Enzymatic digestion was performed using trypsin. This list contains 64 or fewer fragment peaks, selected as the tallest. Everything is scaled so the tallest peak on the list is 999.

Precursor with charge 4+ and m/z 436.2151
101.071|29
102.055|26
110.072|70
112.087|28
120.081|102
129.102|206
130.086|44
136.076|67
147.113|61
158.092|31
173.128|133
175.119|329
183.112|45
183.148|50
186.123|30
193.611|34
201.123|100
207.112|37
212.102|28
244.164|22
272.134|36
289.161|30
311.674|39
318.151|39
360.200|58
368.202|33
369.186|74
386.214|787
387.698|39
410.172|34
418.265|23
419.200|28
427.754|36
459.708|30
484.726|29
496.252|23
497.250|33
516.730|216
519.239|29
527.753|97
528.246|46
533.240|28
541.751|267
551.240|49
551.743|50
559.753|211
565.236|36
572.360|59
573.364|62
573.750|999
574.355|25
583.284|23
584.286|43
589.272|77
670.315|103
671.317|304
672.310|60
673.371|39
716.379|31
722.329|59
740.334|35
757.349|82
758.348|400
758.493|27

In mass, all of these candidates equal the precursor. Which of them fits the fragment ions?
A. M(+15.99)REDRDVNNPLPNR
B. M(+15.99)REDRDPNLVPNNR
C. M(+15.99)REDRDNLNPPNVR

Candidate A. The b and y ions that match come to 8 for A, 4 for B and 2 for C.

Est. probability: 0.99
Peaks accounted for: 102.055 [immonium E] | 112.087 [immonium R-NH3] | 158.092 [y(1)-NH3] | 175.119 [y(1)] | 193.611 [y(3)^2] | 212.102 [internal NP] | 272.134 [y(2)-NH3] | 289.161 [y(2)] | 368.202 [y(3)-H2O] | 369.186 [y(3)-NH3] | 386.214 [y(3)] | 410.172 [b(6)^2] | 459.708 [b(7)^2] | 516.730 [b(8)^2] | 565.236 [b(9)-NH3^2] | 573.750 [b(9)^2]